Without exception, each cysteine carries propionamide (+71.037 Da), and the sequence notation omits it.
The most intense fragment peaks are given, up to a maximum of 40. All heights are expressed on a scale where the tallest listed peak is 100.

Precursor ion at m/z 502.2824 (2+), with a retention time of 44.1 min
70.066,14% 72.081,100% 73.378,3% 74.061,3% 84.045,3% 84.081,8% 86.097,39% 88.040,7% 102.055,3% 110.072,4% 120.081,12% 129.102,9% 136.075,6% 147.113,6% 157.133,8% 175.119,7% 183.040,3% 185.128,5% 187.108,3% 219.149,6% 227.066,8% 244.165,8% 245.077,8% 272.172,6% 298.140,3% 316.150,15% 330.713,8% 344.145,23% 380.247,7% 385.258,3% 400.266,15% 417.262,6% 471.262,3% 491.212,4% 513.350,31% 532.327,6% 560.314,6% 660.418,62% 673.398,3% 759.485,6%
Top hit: (fo)-TDVFIRPK (probable, 85%)
Modifications: formylation on the N-terminus | Molecular formula: C46H74N12O13 | Monoisotopic mass: 1002.5498 Da | Precursor mass error: +0.4 ppm | Explained intensity: 84% | Cleavages seen: 6 of 7 | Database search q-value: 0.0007 | Species: Bos taurus
Matched peaks:
mz,ion
70.066,P immonium
72.081,V immonium
74.061,T immonium
84.081,K-NH3 immonium
86.097,L/I immonium
88.040,D immonium
102.055,a1
120.081,F immonium
129.102,y1-H2O
147.113,y1
227.066,b2-H2O
244.165,y2
245.077,b2
316.150,a3
330.713,y5++
344.145,b3
380.247,y6++
400.266,y3
417.262,int. FIR
491.212,b4
513.350,y4
660.418,y5
759.485,y6

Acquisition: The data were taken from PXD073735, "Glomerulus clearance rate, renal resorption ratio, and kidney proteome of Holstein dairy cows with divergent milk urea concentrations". The sample was prepared from Bos taurus. Sample details: strain: German Holstein; material: kidney cortex and medulla; medium: total mixed ration, 15% crude protein. Proteins were digested with trypsin. Instrument of acquisition: Q Exactive HF.